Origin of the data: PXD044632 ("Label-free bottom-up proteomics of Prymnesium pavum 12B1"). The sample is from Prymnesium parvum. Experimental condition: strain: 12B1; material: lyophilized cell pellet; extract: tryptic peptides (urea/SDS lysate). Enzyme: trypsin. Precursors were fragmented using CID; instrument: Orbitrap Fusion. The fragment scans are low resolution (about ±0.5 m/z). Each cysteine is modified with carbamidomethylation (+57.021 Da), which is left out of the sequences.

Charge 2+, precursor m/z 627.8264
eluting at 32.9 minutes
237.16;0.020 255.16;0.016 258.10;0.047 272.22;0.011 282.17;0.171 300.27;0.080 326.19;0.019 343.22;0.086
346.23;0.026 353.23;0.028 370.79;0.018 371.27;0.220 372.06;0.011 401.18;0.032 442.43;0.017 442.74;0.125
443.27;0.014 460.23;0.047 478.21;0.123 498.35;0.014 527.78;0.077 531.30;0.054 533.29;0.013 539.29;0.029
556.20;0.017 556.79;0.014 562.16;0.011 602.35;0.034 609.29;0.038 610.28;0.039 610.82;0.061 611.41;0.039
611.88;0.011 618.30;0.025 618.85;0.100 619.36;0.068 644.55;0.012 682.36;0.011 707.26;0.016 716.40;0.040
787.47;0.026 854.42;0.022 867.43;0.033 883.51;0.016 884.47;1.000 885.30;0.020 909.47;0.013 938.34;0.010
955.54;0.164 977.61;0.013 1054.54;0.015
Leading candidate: LSVAPANAANGNR
Match confidence: firm, 99%
Modifications: none; Mass error: -7.5 ppm; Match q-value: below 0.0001; Taxon: Prymnesium parvum; Observed mass: 1253.638 Da; Order not fixed by the main ion series: L1-S2, G11-R13
Marked peaks: b3-H2O+ (282.17); b3+ (300.27); a4+ (343.22); y3+ (346.23); b4-H2O+ (353.23); b4+ (371.27); y9++ (442.74); y4+ (460.23); y10++ (478.21); y11++ (527.78); y5+ (531.30); b6+ (539.29); y6+ (602.35); precursor-H2O++ (618.85); y7+ (716.40); y8+ (787.47); y9-NH3+ (867.43); y9+ (884.47); y9+ M+1 (885.30); b10+ (909.47); y10+ (955.54)